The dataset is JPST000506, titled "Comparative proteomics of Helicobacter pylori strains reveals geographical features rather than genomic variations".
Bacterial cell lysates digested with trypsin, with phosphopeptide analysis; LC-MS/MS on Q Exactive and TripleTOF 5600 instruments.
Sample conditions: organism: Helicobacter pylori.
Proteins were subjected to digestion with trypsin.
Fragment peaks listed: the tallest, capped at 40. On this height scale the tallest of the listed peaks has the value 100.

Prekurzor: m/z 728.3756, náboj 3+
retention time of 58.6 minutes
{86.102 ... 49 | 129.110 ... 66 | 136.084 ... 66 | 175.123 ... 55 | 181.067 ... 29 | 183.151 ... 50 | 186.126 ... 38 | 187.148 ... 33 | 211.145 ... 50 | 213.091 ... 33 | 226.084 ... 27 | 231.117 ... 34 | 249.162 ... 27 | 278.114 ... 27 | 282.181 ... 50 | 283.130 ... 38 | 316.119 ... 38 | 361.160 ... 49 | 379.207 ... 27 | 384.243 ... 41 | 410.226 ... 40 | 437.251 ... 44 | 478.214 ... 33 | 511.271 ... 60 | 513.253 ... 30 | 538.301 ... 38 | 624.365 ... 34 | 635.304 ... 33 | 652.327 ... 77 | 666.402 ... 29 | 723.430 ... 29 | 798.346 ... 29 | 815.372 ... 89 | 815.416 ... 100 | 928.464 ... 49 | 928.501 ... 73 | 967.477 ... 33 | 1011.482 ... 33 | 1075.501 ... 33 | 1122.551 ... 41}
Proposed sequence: GKPLAQTLGNQM[+15.9949]LYNTYVR (90%)
Chemical formula: C96H155N27O29S; Intensity explained: 31%; Backbone bonds with an ion: 8 of 18; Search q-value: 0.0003; Measured neutral mass: 2182.105 Da; Residues whose order the peaks leave open: G1-K2, P3-Q11, Y17-V18
Peak labels: y6 (815.42), y5 (652.33), y7 (928.50), y1 (175.12), internal-PLA (282.18), y3 (437.25), y4 (538.30), b2 (186.13), y5-NH3 (635.30), y8 (1075.50)